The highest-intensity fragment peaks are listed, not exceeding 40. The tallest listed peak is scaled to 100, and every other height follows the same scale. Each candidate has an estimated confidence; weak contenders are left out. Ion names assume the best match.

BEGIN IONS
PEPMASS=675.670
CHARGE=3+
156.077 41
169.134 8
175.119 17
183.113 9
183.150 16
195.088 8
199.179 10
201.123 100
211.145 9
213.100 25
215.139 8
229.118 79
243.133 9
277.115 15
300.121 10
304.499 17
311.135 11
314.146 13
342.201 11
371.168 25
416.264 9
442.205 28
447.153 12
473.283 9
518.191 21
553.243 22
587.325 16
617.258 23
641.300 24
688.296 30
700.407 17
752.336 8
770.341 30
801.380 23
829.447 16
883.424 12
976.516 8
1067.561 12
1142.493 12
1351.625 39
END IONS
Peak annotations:
  201.123 a2
  229.118 b2
  156.077 y1
  770.341 y8
  442.205 y5
  371.168 y4
  213.100 y2
  641.300 y7
  617.258 internal PSDM[Oxidation]AV
  553.243 y6-NH3
  518.191 internal PSDM[Oxidation]A
  183.150 internal LP-CO
  314.146 y3
  447.153 internal PSDM[Oxidation]
  883.424 y9
  1067.561 y11
  342.201 b3
  300.121 internal PSD
  243.133 internal LE
  211.145 internal LP
  752.336 y8-H2O
  195.088 y2-H2O
  215.139 internal LE-CO
Proposed sequence: DLLPSDM[Oxidation]AVALLEAQAGTGH (confident, 98%)
PTMs: oxidation on M7; Elemental formula: C86H141N23O31S; Calculated monoisotopic mass: 2023.9885 Da; Share of listed intensity explained: 67%; Bonds covered: 11 of 19; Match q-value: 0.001; Measured neutral mass: 2023.988 Da; Specificity: one end was not made by the enzyme; Stretches of unproven order: D1-L2, P4-V9, A10-L11, A14-Q15

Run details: The analysed material came from Homo sapiens. Sample details: material: cells; extract: streptavidin pull-down of biotinylated proteins. Proteins were proteolysed with trypsin. The measurements were made on Q Exactive HF. Fragment m/z values are singly charged equivalents where a charge could be assigned, and as recorded otherwise.